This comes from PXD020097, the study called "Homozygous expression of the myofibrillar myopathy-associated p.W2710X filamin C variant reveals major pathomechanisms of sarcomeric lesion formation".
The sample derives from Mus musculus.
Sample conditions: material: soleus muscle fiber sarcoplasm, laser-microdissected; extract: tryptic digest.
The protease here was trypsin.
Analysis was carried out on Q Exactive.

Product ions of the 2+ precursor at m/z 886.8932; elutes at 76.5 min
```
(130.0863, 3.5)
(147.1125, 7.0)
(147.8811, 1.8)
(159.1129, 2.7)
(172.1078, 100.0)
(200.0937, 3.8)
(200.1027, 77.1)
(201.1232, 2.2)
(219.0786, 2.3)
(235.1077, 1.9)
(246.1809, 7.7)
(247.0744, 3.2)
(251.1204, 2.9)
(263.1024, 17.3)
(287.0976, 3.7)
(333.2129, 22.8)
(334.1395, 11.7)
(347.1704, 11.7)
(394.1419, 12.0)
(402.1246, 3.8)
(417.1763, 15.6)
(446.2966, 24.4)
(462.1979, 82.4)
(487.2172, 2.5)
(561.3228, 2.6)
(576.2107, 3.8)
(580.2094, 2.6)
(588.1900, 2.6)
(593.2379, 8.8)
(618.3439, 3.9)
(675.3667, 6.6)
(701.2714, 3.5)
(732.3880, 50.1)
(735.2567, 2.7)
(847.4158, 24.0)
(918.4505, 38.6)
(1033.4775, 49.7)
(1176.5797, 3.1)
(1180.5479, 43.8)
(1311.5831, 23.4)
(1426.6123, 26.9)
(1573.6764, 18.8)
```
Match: [+57.0215]-AAFDMFDADGGGDISVK
Match confidence: 65%
Observed mass: 1771.772 Da
Peaks accounted for: 147.1125 is y1 +K, 246.1809 is y2 +V, 333.2129 is y3 +S, 446.2966 is y4 +I, 561.3228 is y5 +D, 618.3439 is y6 +G, 675.3667 is y7 +G, 732.3880 is y8 +G, 847.4158 is y9 +D, 918.4505 is y10 +A, 1033.4775 is y11 +D, 1180.5479 is y12 +F, 1311.5831 is y13 +M, 1426.6123 is y14 +D, 1573.6764 is y15 +F, 200.1027 is b2 +[+57.0215]-AA, 347.1704 is b3 +F, 462.1979 is b4 +D, 593.2379 is b5 +M, 130.0863 is y1-NH3, 172.1078 is a2, 201.1232 is int(IS), 219.0786 is int(DM-CO), 235.1077 is int(FD-CO), 247.0744 is int(DM), 263.1024 is int(FD), 287.0976 is int(DGGG), 334.1395 is int(AFD), 394.1419 is int(FDM)